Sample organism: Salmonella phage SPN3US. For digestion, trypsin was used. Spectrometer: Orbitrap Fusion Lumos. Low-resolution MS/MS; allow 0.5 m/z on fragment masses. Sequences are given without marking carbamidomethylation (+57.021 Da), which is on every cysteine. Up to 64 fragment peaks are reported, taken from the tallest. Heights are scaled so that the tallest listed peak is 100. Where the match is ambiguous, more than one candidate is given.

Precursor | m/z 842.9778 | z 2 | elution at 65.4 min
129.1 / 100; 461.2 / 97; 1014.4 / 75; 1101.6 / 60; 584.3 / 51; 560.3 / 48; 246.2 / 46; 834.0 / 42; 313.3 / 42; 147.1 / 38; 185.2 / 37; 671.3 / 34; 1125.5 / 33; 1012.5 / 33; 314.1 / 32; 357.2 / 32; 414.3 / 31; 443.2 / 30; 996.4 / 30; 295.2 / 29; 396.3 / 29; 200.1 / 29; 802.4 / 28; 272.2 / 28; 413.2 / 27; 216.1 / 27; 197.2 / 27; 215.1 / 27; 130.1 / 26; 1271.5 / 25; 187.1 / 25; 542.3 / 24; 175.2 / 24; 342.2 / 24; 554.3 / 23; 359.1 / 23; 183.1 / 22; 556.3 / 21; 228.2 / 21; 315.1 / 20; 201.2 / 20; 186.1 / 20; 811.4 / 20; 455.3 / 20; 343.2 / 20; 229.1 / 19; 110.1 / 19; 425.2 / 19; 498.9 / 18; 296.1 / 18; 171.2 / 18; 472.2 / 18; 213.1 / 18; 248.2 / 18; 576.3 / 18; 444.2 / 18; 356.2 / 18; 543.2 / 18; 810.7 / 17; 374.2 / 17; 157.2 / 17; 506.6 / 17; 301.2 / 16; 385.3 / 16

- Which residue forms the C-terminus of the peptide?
  It is lysine (K).

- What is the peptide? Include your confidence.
  KALTGLSPDEIVSQVK
Conf.: firm, 99%

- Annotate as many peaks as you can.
  129.1 y_1-H2O | 461.2 y_4 | 1014.4 y_9 | 1101.6 y_10 | 584.3 b_6 | 560.3 y_5 | 246.2 y_2 | 834.0 prec-H2O^2 | 313.3 b_3 | 147.1 y_1 | 671.3 b_7 | 1125.5 b_11 | 1012.5 b_10 | 357.2 y_3-NH3 | 414.3 b_4 | 443.2 y_4-H2O or a_5 | 295.2 b_3-H2O | 396.3 b_4-H2O | 200.1 b_2 | 802.4 y_7 | 1271.5 y_12 | 542.3 y_5-H2O or y_10-H2O^2 | 183.1 b_2-NH3 | 556.3 a_6 | 228.2 y_2-H2O | 356.2 y_3-H2O | 374.2 y_3

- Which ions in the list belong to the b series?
  b2, b3, b4, b6, b7, b10 and b11.